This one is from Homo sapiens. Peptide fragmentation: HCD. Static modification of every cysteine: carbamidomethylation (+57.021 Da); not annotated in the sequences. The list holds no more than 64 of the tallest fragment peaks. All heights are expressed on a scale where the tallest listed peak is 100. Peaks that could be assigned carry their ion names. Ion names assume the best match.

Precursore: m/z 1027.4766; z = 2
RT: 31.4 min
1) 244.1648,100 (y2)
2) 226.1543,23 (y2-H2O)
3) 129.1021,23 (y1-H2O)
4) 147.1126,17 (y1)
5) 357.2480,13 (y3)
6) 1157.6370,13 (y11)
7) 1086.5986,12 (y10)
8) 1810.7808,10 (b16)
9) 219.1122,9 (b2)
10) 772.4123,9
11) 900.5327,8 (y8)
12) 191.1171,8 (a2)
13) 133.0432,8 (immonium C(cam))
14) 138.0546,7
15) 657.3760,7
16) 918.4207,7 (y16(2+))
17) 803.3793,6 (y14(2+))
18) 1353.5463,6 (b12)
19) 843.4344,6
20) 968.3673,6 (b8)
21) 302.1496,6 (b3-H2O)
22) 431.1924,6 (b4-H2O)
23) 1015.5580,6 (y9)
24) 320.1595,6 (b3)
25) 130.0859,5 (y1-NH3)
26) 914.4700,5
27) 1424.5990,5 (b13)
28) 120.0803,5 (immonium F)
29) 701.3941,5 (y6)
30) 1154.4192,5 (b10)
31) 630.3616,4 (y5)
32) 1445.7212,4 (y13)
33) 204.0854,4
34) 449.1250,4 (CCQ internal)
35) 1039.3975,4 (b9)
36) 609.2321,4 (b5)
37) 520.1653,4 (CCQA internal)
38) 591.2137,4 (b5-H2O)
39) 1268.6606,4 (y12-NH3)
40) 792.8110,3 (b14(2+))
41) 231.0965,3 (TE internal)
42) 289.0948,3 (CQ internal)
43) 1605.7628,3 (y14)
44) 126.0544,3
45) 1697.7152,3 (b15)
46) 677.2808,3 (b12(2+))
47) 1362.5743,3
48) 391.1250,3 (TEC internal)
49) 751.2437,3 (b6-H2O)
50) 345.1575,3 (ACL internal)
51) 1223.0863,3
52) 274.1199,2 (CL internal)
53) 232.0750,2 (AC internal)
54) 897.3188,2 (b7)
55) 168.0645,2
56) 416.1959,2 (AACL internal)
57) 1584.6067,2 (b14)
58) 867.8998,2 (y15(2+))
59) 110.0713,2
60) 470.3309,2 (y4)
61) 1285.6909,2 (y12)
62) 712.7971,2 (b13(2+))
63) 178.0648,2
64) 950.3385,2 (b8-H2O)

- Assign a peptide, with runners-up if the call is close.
  AFTECCQAADKAACLLPK
Confidence in the match: confident

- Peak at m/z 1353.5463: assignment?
  You are looking at b12 at m/z 1353.5463, which corresponds to the first 12 residues (AFTECCQAADKA), charge 1+.